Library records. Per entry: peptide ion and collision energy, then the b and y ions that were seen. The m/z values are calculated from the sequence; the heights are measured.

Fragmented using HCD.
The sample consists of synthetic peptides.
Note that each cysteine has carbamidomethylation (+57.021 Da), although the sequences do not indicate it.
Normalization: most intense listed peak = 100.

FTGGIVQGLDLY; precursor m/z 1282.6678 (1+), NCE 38
182.081=8.42% [y1]
249.123=52.59% [b2]
295.165=5.64% [y2]
306.145=10.16% [b3]
363.166=100.00% [b4]
476.250=33.30% [b5]
575.319=8.69% [b6]
760.399=4.31% [b8]

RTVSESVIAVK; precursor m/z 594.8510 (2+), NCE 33
147.113=42.43% [y1]
246.181=24.80% [y2]
317.218=20.24% [y3]
330.669=2.43% [b6^2+]
357.224=0.80% [b3]
380.203=9.52% [b7^2+]
430.302=5.88% [y4]
436.745=13.46% [b8^2+]
444.257=0.58% [b4]
472.264=6.05% [b9^2+]
529.371=0.53% [y5]
573.299=7.00% [b5]
616.403=1.01% [y6]
660.331=24.44% [b6]
759.400=100.00% [b7]
832.477=0.97% [y8]
872.484=38.99% [b8]
931.546=1.60% [y9]
943.521=74.95% [b9]
1032.594=1.26% [y10]
1042.589=21.22% [b10]

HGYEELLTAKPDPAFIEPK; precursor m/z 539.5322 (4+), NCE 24
147.113=12.02% [y1]
244.166=35.57% [y2]
308.622=4.51% [b5^2+]
317.184=17.38% [y5^2+]
365.164=8.50% [b6^2+]
373.208=10.30% [y3]
401.229=11.74% [y7^2+]
421.706=7.32% [b7^2+]
472.230=6.19% [b8^2+]
476.270=6.19% [y13^3+]
484.577=5.40% [b13^3+]
486.292=37.06% [y4]
487.194=5.00% [b4]
508.256=5.28% [b14^3+]
606.835=12.63% [y11^2+]
616.236=28.61% [b5]
620.322=8.79% [b11^2+]
633.361=91.99% [y5]
657.359=92.87% [y12^2+]
677.836=100.00% [b12^2+]
713.901=38.72% [y13^2+]
726.362=22.46% [b13^2+]
729.320=61.38% [b6]
761.880=46.75% [b14^2+]
801.451=11.52% [y7]
835.415=13.54% [b15^2+]
842.404=13.20% [b7]
1013.530=15.59% [y9]

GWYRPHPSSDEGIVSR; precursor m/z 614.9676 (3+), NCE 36
175.119=25.34% [y1]
244.108=13.37% [b2]
262.151=4.35% [y2]
282.140=3.47% [b4^2+]
361.219=6.32% [y3]
399.196=5.90% [b6^2+]
523.759=19.81% [y10^2+]
531.325=21.52% [y5]
563.273=20.41% [b4]
592.268=6.75% [b10^2+]
660.367=37.87% [y6]
685.300=4.30% [b12^2+]
718.866=3.46% [y13^2+]
775.394=18.03% [y7]
791.376=5.29% [b14^2+]
797.384=100.00% [b6]
800.397=27.61% [y14^2+]
862.427=51.81% [y8]
949.458=61.57% [y9]
1046.511=26.34% [y10]

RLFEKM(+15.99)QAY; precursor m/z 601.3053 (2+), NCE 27
182.081=18.90% [y1]
253.118=10.74% [y2]
270.192=10.90% [b2]
337.703=2.05% [b5^2+]
381.177=7.46% [y3]
411.221=6.25% [b6^2+]
417.261=23.35% [b3]
475.250=38.57% [b7^2+]
510.768=100.00% [b8^2+]
523.255=1.13% [y8^2+]
528.212=7.61% [y4]
546.303=65.48% [b4]
656.307=4.97% [y5]
674.398=41.70% [b5]
821.434=15.97% [b6]
932.418=2.81% [y7]
949.492=4.10% [b7]
1020.530=2.61% [b8]
1045.502=1.14% [y8]

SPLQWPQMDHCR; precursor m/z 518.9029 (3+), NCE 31
175.119=10.39% [y1]
185.092=30.76% [b2]
236.608=5.10% [y3^2+]
298.176=11.55% [b3]
335.150=10.27% [y2]
359.642=2.03% [y5^2+]
423.671=2.77% [y6^2+]
426.235=11.81% [b4]
472.197=100.00% [y7^2+]
472.209=100.00% [y3]
565.237=37.79% [y8^2+]
587.235=20.12% [y4]
612.314=9.31% [b5]
629.266=6.05% [y9^2+]
685.808=10.16% [y10^2+]
718.276=36.91% [y5]
846.335=14.76% [y6]
943.387=66.89% [y7]
1129.467=7.78% [y8]